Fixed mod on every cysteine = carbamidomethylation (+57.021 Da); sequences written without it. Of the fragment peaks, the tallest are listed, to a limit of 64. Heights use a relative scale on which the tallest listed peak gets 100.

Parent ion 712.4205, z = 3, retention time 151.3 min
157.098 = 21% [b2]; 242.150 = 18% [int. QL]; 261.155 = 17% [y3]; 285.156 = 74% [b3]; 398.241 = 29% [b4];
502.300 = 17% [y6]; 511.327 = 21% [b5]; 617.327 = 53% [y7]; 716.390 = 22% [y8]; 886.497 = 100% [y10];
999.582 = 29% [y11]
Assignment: GVQLIQVPTTVLGLVDAAVGGK (0.90)
Mods: none
Chemical formula: C96H167N25O29
Monoisotopic mass: 2134.2362 Da
Precursor error: +1.6 ppm
Share of listed intensity explained: 100%
Bonds covered: 10 of 21
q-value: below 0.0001
Precursor neutral mass: 2134.240 Da

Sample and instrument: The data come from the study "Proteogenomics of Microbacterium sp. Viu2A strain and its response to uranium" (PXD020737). The sample was sourced from Microbacterium sp. Sample details: strain: Viu2A. Protease for the digest: trypsin. MS/MS acquired on Q Exactive HF.